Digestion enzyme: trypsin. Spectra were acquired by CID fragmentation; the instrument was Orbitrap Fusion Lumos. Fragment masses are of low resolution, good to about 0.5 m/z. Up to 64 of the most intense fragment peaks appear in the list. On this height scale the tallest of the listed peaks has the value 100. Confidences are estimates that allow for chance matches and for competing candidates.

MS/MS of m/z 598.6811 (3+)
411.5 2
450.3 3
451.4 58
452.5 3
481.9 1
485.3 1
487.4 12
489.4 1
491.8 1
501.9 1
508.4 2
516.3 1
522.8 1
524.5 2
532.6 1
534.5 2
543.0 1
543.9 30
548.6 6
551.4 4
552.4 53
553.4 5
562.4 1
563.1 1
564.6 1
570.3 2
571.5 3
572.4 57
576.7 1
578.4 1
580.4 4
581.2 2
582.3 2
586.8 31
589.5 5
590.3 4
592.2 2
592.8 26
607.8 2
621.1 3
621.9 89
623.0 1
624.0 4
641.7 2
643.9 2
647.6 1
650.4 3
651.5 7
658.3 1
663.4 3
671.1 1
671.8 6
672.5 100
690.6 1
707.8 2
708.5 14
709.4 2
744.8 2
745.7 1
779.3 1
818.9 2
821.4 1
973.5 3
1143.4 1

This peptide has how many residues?
The peptide has 10 residues.

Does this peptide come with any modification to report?
Reportable modification: yes; a TMTpro tag on the N-terminus and a TMTpro tag on K10.

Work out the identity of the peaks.
y(1) +K(+304.21) 451.4; y(2) +T 552.4; y(3) +V 651.5; y(4) +G 708.5; b(5) 973.5; b(5)^2 487.4; b(6)^2 +L 543.9; b(7)^2 +G 572.4; b(8)^2 +V 621.9; b(9)^2 +T 672.5; b(9)-H2O^2 663.4; precursor-H2O^3 592.8; y(1) M+1 452.5; y(2) M+1 553.4; y(4) M+1 709.4

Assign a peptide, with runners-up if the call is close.
(+304.21)-NYYEVLGVTK(+304.21) - 99%

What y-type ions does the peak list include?
y1, y2, y3 and y4.

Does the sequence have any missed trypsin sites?
Count: 0.